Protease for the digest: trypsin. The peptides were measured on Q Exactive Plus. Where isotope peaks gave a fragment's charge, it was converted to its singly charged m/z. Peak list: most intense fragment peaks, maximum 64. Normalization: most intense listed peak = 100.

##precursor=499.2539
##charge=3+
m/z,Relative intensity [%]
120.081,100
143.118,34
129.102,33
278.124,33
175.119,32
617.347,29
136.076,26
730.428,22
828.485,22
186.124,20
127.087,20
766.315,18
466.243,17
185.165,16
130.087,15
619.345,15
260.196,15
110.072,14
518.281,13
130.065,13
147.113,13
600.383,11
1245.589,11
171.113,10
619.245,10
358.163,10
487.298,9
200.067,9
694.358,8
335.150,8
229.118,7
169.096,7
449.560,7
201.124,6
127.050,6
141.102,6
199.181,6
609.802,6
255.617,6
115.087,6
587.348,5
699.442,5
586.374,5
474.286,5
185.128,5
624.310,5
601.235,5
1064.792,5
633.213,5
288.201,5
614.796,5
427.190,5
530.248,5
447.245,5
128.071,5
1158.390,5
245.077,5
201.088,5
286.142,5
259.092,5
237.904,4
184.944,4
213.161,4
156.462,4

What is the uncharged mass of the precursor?
1494.740 Da, from (m/z − 1.00728) × 3.

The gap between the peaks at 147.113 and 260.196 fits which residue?
A residue mass of 113.084, that of leucine or isoleucine (L/I), matches the observed gap of 113.083.

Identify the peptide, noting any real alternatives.
KGGDC(cam)TFLVEELK
ID confidence: firm, 99%

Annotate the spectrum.
- y1, 147.113
- y2, 260.196
- y4, 518.281
- y5, 617.347
- y6, 730.428
- b2, 186.124
- b6, 619.245
- b7, 766.315
- y1-H2O, 129.102
- y1-NH3, 130.087
- b2-NH3, 169.096
- b6-H2O, 601.235
- imm F, 120.081

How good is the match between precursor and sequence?
m/z calculated: 499.2536. Resulting error: +0.7 ppm.

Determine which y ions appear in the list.
y1, y2, y4, y5 and y6.

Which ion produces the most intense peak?
At m/z 120.081: imm F, corresponding to the immonium ion of phenylalanine.

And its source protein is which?
ribonucleoside-diphosphate reductase (ALP65_01842, A0A072ZRV4), residues 111 to 123; the same sequence is also encoded elsewhere (other genes: 2).